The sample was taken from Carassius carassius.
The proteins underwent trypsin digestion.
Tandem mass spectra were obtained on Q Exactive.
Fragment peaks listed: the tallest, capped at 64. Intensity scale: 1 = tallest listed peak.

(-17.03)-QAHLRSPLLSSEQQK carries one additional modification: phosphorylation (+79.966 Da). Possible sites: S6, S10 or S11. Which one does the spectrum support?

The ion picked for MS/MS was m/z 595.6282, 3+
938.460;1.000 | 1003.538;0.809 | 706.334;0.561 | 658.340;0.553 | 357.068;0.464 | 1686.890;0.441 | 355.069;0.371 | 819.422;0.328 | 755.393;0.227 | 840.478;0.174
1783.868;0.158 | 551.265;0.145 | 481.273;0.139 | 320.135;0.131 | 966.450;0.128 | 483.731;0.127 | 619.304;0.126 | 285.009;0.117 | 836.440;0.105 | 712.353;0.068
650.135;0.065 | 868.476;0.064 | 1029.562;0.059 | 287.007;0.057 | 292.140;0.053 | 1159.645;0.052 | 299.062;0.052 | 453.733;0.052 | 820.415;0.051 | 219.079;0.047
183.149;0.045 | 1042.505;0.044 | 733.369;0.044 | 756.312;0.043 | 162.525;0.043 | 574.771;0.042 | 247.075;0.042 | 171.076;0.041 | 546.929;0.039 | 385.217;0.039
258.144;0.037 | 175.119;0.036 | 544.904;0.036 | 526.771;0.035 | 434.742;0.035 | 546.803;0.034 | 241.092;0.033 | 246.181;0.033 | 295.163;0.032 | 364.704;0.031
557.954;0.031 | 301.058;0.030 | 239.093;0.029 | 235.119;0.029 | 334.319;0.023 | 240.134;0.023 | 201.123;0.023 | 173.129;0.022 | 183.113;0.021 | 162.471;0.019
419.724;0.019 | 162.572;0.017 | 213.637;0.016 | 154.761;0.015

Answer: S6 ((-17.03)-QAHLRS(+79.97)PLLSSEQQK). When tested against y(6) at 706.334, y(7) at 819.422 and b(8) at 966.450, the placement at S6 holds and the placement at S10 does not. It is S6, and not S11, that fits y(6) at 706.334, y(7) at 819.422 and b(8) at 966.450.

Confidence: 99%
Fragment assignments: 619.30 is y(5) | 706.33 is y(6) | 819.42 is y(7) | 1029.56 is y(9) | 733.37 is y(12)²⁺ | 320.14 is b(3) | 295.16 is b(5)²⁺ | 756.31 is b(6) | 966.45 is b(8) | 483.73 is b(8)²⁺ | 258.14 is y(2)-NH3 | 385.22 is y(3)-H2O | 658.34 is b(6)-H3PO4 | 755.39 is b(7)-H3PO4 | 868.48 is b(8)-H3PO4 | 434.74 is b(8)-H3PO4²⁺ | 292.14 is a(3) | 938.46 is a(8)